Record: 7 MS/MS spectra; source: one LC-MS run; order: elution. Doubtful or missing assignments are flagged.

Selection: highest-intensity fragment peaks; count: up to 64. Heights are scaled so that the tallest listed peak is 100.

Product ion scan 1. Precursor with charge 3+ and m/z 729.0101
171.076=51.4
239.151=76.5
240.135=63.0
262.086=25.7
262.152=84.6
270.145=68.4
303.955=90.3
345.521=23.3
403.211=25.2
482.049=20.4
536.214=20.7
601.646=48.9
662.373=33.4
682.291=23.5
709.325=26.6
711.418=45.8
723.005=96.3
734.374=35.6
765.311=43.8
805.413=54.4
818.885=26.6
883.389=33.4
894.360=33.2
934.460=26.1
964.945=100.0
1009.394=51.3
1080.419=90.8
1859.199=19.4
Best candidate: QKYEETHAELEASQKESR with a sodium ion in place of a proton (+21.982 Da) (unlocalised) (about even)
Explained peaks: [(239.151, "b2-H2O"), (240.135, "b2-NH3"), (262.152, "y2"), (403.211, "y7^2"), (682.291, "b5-H2O"), (723.005, "precursor-H2O^3"), (734.374, "y6"), (805.413, "y7"), (818.885, "y14^2"), (883.389, "y15^2"), (934.460, "y8"), (964.945, "y16^2")]

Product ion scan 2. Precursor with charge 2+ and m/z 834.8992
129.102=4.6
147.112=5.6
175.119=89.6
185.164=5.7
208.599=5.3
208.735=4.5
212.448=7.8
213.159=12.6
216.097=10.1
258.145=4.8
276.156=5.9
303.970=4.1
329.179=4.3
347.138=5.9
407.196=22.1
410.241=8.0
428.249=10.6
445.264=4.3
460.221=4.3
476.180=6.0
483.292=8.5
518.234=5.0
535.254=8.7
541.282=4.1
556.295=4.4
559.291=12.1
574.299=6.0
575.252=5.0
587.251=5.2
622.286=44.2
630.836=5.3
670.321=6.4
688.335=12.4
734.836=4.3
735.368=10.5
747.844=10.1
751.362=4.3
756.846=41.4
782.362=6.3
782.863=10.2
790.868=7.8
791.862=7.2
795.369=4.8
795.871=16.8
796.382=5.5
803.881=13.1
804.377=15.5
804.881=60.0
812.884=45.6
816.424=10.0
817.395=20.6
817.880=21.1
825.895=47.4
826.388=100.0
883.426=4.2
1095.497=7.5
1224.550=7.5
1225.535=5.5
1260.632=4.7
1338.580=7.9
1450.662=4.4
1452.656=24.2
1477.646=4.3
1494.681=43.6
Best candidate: unknown

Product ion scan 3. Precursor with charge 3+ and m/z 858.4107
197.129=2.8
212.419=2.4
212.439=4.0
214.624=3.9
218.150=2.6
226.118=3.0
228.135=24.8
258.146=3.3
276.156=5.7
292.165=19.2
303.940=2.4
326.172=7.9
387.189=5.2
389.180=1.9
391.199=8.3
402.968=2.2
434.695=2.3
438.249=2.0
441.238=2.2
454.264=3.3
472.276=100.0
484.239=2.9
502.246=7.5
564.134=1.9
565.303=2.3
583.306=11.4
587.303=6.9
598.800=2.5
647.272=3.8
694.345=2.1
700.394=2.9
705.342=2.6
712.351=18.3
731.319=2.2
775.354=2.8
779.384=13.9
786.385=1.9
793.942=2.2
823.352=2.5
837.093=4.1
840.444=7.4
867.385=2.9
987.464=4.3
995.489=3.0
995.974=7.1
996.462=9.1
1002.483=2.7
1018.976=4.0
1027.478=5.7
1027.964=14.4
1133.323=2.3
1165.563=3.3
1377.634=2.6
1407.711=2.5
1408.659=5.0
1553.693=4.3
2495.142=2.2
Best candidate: LNYKPQEEYPDLSKHNN(+0.98)HM(+15.99)AK (more likely than not) or LNYKPQEEYPDLSKHN(+0.98)NHM(+15.99)AK (less likely)
Organism: Mus musculus
Explained peaks (first sequence): [(218.150, "y2"), (228.135, "b2"), (326.172, "internal-PDL"), (391.199, "b3"), (434.695, "y7^2"), (438.249, "y4-CH4SO"), (502.246, "y4"), (598.800, "y10^2"), (647.272, "internal-PQEEY"), (731.319, "y6"), (995.974, "y17-CH4SO^2"), (996.462, "y8"), (1002.483, "b8"), (1018.976, "y17-H2O^2"), (1027.478, "b17-H2O^2"), (1027.964, "y17^2"), (1165.563, "b9"), (1377.634, "b11"), (1408.659, "y12"), (1553.693, "y13-H2O")]

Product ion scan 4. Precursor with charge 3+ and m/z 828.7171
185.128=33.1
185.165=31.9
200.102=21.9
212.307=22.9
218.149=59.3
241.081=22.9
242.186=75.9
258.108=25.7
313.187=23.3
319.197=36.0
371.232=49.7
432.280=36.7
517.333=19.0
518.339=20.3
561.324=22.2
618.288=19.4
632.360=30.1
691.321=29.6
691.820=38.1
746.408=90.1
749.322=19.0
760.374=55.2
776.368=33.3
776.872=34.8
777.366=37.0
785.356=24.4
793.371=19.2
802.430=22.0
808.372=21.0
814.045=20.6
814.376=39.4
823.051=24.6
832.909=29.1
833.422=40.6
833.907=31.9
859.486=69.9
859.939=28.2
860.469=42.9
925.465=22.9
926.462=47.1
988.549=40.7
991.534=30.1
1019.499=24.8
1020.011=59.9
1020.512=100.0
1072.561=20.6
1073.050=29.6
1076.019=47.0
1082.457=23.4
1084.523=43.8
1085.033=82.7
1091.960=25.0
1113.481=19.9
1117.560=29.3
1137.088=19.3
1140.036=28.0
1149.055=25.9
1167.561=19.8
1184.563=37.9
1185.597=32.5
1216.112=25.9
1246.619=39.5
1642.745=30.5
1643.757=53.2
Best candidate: IKELTERAEDEEEINAELTAK, carrying an iron(III) ion in place of three protons (+52.911 Da) at an undetermined site (highly likely)
Organism: Mus musculus
Explained peaks: [(218.149, "y2"), (242.186, "b2"), (319.197, "y3"), (432.280, "y4"), (561.324, "y5"), (632.360, "y6"), (746.408, "y7"), (859.486, "y8"), (1117.560, "y10"), (1246.619, "y11")]

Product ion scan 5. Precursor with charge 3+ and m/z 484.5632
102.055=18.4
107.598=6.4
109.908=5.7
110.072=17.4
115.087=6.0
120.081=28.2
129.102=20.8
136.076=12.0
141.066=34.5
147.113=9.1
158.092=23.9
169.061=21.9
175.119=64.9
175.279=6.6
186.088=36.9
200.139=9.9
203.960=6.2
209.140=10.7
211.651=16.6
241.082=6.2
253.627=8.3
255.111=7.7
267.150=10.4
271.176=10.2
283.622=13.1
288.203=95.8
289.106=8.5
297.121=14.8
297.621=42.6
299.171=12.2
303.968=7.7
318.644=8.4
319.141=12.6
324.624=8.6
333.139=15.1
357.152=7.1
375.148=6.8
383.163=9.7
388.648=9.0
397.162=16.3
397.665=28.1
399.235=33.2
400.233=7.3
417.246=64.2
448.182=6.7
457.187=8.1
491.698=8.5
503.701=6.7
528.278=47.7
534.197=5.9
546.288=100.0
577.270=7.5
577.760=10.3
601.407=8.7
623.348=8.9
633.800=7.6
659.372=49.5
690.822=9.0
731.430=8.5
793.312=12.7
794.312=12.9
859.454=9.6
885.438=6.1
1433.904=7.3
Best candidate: ANLLQAEIEELR, carrying an iron(III) ion in place of three protons (+52.911 Da) at an undetermined site (highly likely)
Explained peaks: [(102.055, "imm E"), (158.092, "a2"), (169.061, "b2-NH3"), (175.119, "y1"), (186.088, "b2"), (271.176, "a3"), (288.203, "y2"), (299.171, "b3"), (399.235, "y3-H2O"), (417.246, "y3"), (528.278, "y4-H2O"), (546.288, "y4"), (633.800, "y10^2"), (659.372, "y5"), (690.822, "y11^2"), (793.312, "b7"), (794.312, "b7+i")]

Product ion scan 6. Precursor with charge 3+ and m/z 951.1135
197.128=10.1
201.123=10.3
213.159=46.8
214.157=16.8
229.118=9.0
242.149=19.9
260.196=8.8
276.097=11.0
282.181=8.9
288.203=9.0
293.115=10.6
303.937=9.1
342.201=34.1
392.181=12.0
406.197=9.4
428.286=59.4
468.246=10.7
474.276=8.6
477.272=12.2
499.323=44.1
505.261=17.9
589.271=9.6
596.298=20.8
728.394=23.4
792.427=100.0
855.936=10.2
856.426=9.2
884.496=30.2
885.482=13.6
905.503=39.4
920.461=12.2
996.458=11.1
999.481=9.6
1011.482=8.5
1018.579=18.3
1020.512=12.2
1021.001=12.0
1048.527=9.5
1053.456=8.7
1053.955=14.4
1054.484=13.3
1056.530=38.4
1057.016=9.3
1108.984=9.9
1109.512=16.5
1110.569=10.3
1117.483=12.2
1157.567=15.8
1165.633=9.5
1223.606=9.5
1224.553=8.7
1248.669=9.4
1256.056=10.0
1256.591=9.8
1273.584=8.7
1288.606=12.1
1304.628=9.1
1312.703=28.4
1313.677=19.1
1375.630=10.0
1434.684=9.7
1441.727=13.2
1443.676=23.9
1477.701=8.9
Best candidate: IVEYLQSYDEITAM(+15.99)TGDGVNDAPALK with a sodium ion in place of a proton (+21.982 Da) (unlocalised) (highly likely)
Organism: Mus musculus
Explained peaks: [(213.159, "b2"), (260.196, "y2"), (282.181, "internal-PAL"), (342.201, "b3"), (392.181, "internal-VEY"), (406.197, "internal-EYL"), (428.286, "y4"), (477.272, "a4"), (499.323, "y5"), (505.261, "b4"), (728.394, "y7"), (884.496, "y9"), (1053.456, "y20^2"), (1053.955, "y20^2+i"), (1056.530, "y11"), (1108.984, "y21-NH3^2"), (1117.483, "y21^2"), (1157.567, "y12"), (1304.628, "y13"), (1375.630, "b11")]

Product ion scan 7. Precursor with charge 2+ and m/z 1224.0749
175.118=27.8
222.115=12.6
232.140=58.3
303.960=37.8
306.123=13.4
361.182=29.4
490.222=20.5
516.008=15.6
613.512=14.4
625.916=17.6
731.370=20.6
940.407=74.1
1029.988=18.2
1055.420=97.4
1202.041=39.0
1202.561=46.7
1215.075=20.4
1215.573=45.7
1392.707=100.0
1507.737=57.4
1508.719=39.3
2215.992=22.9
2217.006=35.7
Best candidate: TASEMVLADDNFSTIVAAVEEGR + a sodium ion in place of a proton (+21.982 Da) (site open) (about even)
Explained peaks: [(175.118, "y1"), (232.140, "y2"), (361.182, "y3"), (490.222, "y4"), (731.370, "y7"), (940.407, "b9"), (1055.420, "b10"), (1215.075, "precursor-H2O^2"), (1215.573, "precursor-NH3^2"), (1392.707, "y13"), (1507.737, "y14"), (2215.992, "b21"), (2217.006, "b21+i")]

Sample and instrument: The sample was taken from Mus musculus. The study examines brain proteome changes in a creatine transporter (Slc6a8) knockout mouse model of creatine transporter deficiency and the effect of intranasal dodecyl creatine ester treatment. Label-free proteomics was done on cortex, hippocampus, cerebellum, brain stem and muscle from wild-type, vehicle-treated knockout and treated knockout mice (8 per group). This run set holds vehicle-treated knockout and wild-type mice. Proteins were cut into peptides with trypsin. Spectra from Q Exactive HF, fragmentation method HCD.